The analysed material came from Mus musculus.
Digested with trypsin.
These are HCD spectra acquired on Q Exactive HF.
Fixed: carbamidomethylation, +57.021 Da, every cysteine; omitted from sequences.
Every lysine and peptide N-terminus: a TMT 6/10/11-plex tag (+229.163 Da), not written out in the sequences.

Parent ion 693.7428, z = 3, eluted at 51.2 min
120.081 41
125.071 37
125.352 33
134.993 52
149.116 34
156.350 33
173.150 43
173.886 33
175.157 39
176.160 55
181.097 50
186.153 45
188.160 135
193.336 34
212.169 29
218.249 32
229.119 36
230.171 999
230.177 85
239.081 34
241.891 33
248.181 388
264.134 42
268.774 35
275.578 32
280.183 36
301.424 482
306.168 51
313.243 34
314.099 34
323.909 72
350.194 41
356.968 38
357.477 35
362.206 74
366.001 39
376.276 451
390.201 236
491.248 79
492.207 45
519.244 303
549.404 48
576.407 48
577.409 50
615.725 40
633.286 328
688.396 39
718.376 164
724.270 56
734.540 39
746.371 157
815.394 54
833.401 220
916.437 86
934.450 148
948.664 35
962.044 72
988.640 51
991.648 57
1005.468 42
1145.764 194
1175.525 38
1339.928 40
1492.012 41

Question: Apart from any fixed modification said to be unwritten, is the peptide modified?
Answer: Nope.

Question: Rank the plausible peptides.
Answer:
- CENLSTPTTLKK | 0.99

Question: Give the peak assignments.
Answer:
* 230.171 = whole tag
* 362.206 = a1
* 376.276 = y1
* 390.201 = b1
* 491.248 = a2
* 519.244 = b2
* 633.286 = b3
* 718.376 = a4
* 746.371 = b4
* 815.394 = b5-H2O
* 833.401 = b5
* 916.437 = b6-H2O
* 934.450 = b6
* 1145.764 = y6

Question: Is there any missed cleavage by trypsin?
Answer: Yes, 1; the enzyme did not cut after K11.